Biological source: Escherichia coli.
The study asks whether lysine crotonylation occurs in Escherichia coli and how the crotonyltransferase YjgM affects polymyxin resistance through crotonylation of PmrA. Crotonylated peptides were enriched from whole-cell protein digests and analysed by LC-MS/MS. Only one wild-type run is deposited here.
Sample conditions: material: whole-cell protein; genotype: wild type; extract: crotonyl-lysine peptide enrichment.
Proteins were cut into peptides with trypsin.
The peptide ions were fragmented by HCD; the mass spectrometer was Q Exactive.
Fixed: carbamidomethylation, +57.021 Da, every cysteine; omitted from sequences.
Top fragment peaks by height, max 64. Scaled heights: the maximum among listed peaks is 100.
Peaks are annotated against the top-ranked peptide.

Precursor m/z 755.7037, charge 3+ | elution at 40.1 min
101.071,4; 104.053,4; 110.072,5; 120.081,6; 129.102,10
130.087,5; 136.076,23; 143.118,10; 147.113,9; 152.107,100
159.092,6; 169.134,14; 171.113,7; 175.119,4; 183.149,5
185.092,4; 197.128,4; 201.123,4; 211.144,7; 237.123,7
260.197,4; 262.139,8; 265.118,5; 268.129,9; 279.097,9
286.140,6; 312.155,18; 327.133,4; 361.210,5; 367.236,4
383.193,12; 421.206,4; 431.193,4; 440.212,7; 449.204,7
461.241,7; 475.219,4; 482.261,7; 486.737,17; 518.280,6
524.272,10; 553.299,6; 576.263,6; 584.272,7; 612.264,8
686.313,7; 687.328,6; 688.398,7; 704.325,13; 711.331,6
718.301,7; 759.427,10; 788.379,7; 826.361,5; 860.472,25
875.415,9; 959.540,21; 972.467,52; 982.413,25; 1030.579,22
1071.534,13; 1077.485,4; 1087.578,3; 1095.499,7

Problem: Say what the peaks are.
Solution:
y1-H2O+	129.102
y1-NH3+	130.087
imm(Y)	136.076
y1+	147.113
a2+	237.123
y2+	262.139
b2+	265.118
internal PST-H2O	268.129
internal PST	286.140
y3+	361.210
internal K[Crotonyl]DGA	440.212
internal PSTY	449.204
b3+	461.241
internal YK[Crotonyl]D	475.219
y8++	486.737
y4+	524.272
b4+	576.263
internal PSTYY	612.264
b6-H2O+	686.313
y5+	687.328
b6+	704.325
internal PSTYYV	711.331
y6+	788.379
y7+	875.415
y8+	972.467
b8+	982.413
y9+	1071.534
b9-H2O+	1077.485
b9+	1095.499

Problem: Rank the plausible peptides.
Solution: TYK[Crotonyl]DGAYDLVVPSTYYVDK
Certainty: firm

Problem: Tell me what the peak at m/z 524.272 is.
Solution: The m/z 524.272 peak is y4+, meaning the last 4 residues (YVDK), charge 1+.